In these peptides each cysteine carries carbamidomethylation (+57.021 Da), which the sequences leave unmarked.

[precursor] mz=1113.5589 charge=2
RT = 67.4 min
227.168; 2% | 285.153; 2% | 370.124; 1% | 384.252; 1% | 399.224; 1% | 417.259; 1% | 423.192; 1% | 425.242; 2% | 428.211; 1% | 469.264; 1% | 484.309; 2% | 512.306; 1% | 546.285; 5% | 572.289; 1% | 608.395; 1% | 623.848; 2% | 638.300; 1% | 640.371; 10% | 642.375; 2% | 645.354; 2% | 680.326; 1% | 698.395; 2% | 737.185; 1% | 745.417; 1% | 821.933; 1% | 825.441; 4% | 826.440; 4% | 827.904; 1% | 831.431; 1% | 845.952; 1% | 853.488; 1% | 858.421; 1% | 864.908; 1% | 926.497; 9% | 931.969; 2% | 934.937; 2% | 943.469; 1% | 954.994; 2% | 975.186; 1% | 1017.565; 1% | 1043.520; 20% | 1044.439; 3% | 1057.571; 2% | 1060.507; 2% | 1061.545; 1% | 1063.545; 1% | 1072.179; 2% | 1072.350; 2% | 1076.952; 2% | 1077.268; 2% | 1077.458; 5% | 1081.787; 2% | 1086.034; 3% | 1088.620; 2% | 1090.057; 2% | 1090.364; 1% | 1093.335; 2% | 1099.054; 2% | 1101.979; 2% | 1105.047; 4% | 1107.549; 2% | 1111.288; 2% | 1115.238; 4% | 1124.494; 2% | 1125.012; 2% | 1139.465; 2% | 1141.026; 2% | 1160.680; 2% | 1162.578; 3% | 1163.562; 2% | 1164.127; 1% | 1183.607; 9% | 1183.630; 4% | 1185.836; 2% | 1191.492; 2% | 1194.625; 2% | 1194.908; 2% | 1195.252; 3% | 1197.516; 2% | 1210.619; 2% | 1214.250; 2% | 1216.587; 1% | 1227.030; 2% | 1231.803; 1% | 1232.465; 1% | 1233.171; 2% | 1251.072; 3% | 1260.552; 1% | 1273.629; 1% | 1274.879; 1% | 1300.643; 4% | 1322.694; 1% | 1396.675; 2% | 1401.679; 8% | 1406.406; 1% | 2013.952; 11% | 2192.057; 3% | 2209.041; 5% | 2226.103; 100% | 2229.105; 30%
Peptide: LVEGLQGQTWAPDWVEELR - 99%
Calculated mass: 2225.1117 Da; Bonds covered: 10 of 18; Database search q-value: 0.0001; Protein match: 2-hydroxyacyl-CoA lyase 2 (ILVBL, A1L0T0); Observed mass: 2225.103 Da; Order taken from the database: L1-V2, E3-G4, G7-Q8, W10-A11, P12-D13, E16-R19
Explained peaks: 546.285 is y4 | 645.354 is y5 | 831.431 is y6 | 1043.520 is y8 | 1300.643 is y10 | 1401.679 is y11 | 2013.952 is y17 | 399.224 is b4 | 512.306 is b5 | 640.371 is b6 | 825.441 is b8 | 926.497 is b9 | 1183.607 is b11 | 484.309 is a5 | 1105.047 is prec-17^2+ | 2226.103 is prec | 428.211 is internal EGLQ | 826.440 is b8 isotope

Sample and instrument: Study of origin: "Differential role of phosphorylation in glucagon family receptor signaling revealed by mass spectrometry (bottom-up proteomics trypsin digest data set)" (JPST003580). The sample derives from Homo sapiens. The sample: strain: FreeStyle 293-F; material: cells; treatment: vehicle (DMSO); time: 10 min. Digest: trypsin.